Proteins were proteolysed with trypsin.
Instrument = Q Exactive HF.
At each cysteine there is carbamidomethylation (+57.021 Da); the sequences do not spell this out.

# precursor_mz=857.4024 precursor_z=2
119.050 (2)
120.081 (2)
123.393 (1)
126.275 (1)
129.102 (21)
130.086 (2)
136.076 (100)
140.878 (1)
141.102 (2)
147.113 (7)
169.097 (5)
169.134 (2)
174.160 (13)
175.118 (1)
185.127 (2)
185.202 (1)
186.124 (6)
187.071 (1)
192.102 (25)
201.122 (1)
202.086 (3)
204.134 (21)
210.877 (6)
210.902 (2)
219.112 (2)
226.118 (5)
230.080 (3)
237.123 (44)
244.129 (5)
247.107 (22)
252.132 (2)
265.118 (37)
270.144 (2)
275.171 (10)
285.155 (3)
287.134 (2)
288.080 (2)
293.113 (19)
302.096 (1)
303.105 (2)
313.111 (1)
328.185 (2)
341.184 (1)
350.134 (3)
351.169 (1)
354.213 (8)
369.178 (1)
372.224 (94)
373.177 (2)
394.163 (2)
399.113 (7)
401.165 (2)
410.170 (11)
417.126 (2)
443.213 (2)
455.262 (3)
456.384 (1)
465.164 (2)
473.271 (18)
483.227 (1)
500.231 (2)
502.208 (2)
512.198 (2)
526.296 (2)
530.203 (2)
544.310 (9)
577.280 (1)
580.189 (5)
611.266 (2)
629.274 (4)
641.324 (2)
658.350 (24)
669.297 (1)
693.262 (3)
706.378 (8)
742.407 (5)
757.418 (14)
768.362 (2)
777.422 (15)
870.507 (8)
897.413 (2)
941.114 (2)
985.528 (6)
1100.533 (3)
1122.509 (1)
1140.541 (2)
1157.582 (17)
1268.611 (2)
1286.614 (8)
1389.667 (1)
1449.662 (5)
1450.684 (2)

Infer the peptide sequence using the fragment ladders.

The neutral mass calculated from the precursor m/z 857.4024 and charge 2+ is 1712.790 Da.

In the y series, reading runs from the C-terminus and begins at water plus a proton (19.018):
y1 147.113: +128.095 = K
y2 204.134: +57.021 = G
y3 275.171: +71.037 = A
y4 372.224: +97.053 = P
y5 473.271: +101.047 = T
y6 544.310: +71.039 = A
y7 658.350: +114.040 = N
y8 757.418: +99.068 = V
y9 870.507: +113.089 = L/I
y10 985.528: +115.021 = D
y12 1157.582: +172.054 = a gap that fits D + G (order open)
y13 1286.614: +129.032 = E
MH+ exceeds the last y ion by 427.18, corresponding to unidentified residues

Result: [gap 427.18]E[gap 172.054]DLVNATPAGK, incomplete where a mass is shown. L = Leu or Ile.

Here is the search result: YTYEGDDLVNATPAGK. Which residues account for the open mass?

YTY accounts for the 427.18 gap (calc. 427.174).
GD accounts for the 172.054 gap (calc. 172.048).
Total: 1712.789 Da calculated, 1712.790 Da from the precursor.

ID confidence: 0.99
Fragment annotation: y1 +K = 147.113; y2 +G = 204.134; y3 +A = 275.171; y4 +P = 372.224; y5 +T = 473.271; y6 +A = 544.310; y7 +N = 658.350; y8 +V = 757.418; y9 +L = 870.507; y10 +D = 985.528; y12 +GD = 1157.582; y13 +E = 1286.614; b2 +YT = 265.118; y1-H2O = 129.102; y1-NH3 = 130.086; y2-H2O = 186.124; y4-H2O = 354.213; y5-H2O = 455.262; y6-H2O = 526.296; y7-NH3 = 641.324; y12-NH3 = 1140.541; y13-H2O = 1268.611; b2-H2O = 247.107; b3-H2O = 410.170; a2 = 237.123; internal PA-CO = 141.102; internal PA = 169.097; internal EG = 187.071; internal PAG = 226.118; internal ATP-H2O = 252.132; internal ATP = 270.144; internal VNA = 285.155; internal NAT = 287.134; internal GDD = 288.080; internal YE = 293.113; internal EGD = 302.096; internal DLV = 328.185; internal ATPA = 341.184; internal YEG = 350.134; internal TYE = 394.163; internal GDDL = 401.165; internal EGDD = 417.126; internal DDLV = 443.213; internal YEGD = 465.164; immonium Y = 136.076